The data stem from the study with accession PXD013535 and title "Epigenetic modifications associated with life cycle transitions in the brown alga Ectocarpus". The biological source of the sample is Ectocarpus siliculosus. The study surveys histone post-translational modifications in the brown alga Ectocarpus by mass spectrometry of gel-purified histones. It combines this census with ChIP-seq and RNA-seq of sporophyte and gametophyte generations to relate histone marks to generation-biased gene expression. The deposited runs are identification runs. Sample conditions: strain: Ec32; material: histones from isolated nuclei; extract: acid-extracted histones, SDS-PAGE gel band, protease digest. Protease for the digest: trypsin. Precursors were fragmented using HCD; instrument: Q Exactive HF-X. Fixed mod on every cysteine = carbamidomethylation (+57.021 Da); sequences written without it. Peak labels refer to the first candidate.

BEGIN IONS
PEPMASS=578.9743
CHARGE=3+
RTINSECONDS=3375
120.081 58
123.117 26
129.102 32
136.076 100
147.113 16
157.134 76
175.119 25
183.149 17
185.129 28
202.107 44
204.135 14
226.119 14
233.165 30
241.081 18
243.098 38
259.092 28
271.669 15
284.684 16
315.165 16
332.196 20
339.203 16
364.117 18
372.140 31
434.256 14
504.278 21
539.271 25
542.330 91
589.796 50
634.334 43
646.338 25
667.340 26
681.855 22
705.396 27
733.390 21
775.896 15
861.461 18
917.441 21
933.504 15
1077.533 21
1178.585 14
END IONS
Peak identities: 147.113: y1 +K | 204.135: y2 +G | 332.196: y3 +Q | 542.330: y5 +PL | 271.669: y5^2 | 705.396: y6 +Y | 933.504: y8 +DI | 775.896: y13^2 | 185.129: b2 +AL | 917.441: b8 | 129.102: y1-H2O | 315.165: y3-NH3 | 157.134: a2 | 339.203: int PLQ | 136.076: imm(Y)
Putative peptide: ALM(ox)DNKIDIYPLQGK [99%]
PTMs: oxidation on M3 | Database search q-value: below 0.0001 | Protein match: Ferredoxin (Esi_0000_0408, D8LBE9) | Protein positions: 83-97 | Organism: Ectocarpus siliculosus | Precursor neutral mass: 1733.901 Da